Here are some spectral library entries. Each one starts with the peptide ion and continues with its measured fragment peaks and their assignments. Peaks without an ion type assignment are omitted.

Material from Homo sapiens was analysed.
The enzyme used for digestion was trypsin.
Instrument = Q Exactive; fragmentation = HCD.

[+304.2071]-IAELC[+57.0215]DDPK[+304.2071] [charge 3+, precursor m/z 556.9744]
102.055;6 (immonium E)
201.086;3 (AE internal)
246.126;1 (LC[+57.0215]-CO internal)
248.069;2 (C[+57.0215]D-CO internal)
274.121;3 (LC[+57.0215] internal)
274.689;32 (y2++)
276.064;13 (C[+57.0215]D internal)
305.213;16 (intact tag)
389.148;1 (LC[+57.0215]D internal)
390.302;16 (a1)
391.090;13 (C[+57.0215]DD internal)
418.297;39 (b1)
451.319;49 (y1)
461.340;2 (a2)
489.334;37 (b2)
504.175;1 (LC[+57.0215]DD internal)
548.371;78 (y2)
590.381;14 (a3)
618.376;100 (b3)
663.398;4 (y3)
703.465;5 (a4)
713.450;2 (b4-H2O)
731.460;21 (b4)
778.424;4 (y4)
1121.545;1 (b7)
Assignment confidence: very high, 99%

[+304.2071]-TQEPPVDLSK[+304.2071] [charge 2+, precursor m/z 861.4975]
294.180;12 (PPV internal)
305.213;57 (intact tag)
312.154;14 (PVD internal)
378.266;9 (a1)
406.261;42 (b1)
409.207;35 (PPVD internal)
451.319;90 (y1)
522.290;11 (PPVDL internal)
530.321;17 (y7++)
534.319;42 (b2)
538.355;32 (y2)
635.367;40 (a3)
651.435;39 (y3)
663.362;100 (b3)
760.412;15 (b4)
766.464;21 (y4)
962.582;23 (y6)
1059.635;80 (y7)
1071.561;19 (b7)
Assignment confidence: very high, 99%